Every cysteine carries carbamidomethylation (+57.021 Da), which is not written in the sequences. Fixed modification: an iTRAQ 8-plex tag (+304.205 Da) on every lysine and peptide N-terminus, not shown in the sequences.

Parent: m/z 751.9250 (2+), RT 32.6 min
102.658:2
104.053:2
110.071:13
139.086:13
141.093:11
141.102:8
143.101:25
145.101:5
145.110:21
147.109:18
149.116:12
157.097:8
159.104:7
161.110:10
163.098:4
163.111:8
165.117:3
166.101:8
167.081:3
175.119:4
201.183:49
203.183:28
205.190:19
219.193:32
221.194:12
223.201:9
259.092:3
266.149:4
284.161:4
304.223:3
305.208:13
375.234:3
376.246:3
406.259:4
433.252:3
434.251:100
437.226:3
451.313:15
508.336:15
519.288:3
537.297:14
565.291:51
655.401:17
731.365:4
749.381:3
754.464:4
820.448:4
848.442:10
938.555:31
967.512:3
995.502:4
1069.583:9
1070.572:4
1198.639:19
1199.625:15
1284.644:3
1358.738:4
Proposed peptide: EMPSVFGK
ID confidence: 0.99
Error: -4.6 ppm | Bonds covered: 6 of 7 | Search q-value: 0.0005 | Stretches of unproven order: P3-S4
Peak labels:
104.053  immonium M
305.208  cleaved tag
406.259  a1
434.251  b1
451.313  y1
508.336  y2
537.297  a2
565.291  b2
655.401  y3
731.365  b4-H2O
749.381  b4
754.464  y4
820.448  a5
848.442  b5
938.555  y6
967.512  a6
995.502  b6
1069.583  y7

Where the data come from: The sample was digested using trypsin. Mass spectrometer used: Q Exactive.